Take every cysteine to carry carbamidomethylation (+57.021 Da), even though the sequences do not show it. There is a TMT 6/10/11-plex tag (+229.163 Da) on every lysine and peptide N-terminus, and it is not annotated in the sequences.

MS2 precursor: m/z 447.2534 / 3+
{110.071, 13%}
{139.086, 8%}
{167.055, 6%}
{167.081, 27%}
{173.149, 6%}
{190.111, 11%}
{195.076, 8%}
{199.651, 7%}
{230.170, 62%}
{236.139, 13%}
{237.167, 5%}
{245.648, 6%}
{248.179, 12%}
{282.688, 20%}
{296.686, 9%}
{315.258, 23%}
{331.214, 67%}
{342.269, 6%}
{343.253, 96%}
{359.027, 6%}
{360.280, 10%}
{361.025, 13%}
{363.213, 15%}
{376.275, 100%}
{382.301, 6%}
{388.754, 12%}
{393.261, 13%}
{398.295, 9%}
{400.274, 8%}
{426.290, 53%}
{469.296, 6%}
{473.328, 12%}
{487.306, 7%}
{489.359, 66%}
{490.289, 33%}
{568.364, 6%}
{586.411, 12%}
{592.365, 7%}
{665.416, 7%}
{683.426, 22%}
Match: LM(ox)PS(ph)PLK
Est. probability: 0.99
Mods: oxidation on M2 and phosphorylation on S4 | Molecular formula: C52[13C]8H105N10[15N]2O17PS | Theoretical neutral mass: 1338.7388 Da | Mass error: -0.3 ppm | Matched intensity: 54% | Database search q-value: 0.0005 | Protein: Kinesin-like protein KIF18A (KIF18A, Q8NI77)
Fragment assignments:
230.170 → intact tag
315.258 → a1
343.253 → b1
376.275 → y1
426.290 → b2-64
489.359 → y2
490.289 → b2
586.411 → y3

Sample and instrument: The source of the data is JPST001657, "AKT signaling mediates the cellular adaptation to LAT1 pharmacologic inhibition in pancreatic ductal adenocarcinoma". Sample from Homo sapiens. Protease used: trypsin. Instrument for these spectra: Q Exactive.